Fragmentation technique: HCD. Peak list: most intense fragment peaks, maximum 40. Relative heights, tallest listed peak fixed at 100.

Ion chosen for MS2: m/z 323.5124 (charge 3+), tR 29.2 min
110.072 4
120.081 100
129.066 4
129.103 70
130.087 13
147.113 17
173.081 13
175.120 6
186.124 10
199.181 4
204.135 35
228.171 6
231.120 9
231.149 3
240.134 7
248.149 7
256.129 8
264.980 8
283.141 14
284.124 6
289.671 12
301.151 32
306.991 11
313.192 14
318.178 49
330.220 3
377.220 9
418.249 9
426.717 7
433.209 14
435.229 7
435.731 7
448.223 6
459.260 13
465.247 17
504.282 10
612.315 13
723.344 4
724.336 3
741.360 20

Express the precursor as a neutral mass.
By the relation M = (m/z − 1.00728) × 3, M is 967.515 Da.

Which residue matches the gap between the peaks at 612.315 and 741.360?
For a gap of 129.045, the match is glutamate (E), with residue mass 129.043.

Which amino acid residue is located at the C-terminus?
It is lysine (K).

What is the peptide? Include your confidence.
VKEFFNGK (prob. 0.99)

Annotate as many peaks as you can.
120.08	F immonium
129.10	y(1)-H2O
318.18	y(3)
204.14	y(2)
301.15	y(3)-NH3
741.36	y(6)
465.25	y(4)
147.11	y(1)
130.09	y(1)-NH3
612.32	y(5)
186.12	y(2)-H2O
504.28	b(4)
435.73	y(7)++ 13C
426.72	y(7)-NH3++
435.23	y(7)++
228.17	b(2)
448.22	y(4)-NH3
723.34	y(6)-H2O
724.34	y(6)-NH3